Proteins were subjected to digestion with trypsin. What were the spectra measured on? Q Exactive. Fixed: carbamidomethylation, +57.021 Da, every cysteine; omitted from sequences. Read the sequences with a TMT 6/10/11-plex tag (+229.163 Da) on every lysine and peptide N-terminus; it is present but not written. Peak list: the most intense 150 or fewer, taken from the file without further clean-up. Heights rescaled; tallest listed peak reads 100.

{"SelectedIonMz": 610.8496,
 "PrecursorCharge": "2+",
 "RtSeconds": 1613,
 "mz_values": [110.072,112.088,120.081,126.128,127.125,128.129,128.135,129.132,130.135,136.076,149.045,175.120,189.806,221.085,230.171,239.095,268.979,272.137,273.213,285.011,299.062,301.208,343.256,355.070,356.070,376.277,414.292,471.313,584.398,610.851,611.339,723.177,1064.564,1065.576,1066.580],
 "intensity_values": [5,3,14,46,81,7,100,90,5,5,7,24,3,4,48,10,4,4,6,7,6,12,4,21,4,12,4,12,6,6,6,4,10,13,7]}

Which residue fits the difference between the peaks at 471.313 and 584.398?
A gap of 113.085 fits leucine or isoleucine (L/I), residue mass 113.084.

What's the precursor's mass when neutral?
1219.685 Da; that is (m/z − 1.00728) times 2.

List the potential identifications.
  AIGISNFNR (secure)

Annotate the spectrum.
- tag reporter, 128.135
- tag reporter, 129.132
- tag reporter, 127.125
- tag ion, 230.171
- tag reporter, 126.128
- y1, 175.120
- immonium F, 120.081
- b1, 301.208
- b3, 471.313
- tag reporter, 128.129
- b4, 584.398
- a1, 273.213
- parent²⁺, 610.851
- tag reporter, 130.135
- b2, 414.292
- y2-NH3, 272.137
- immonium R-NH3, 112.088

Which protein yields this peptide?
aldose reductase (akr1b1.2, Q1JPZ2), residues 156 to 164 (not unique: other genes encoding it, 1).

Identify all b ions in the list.
b1, b2, b3 and b4.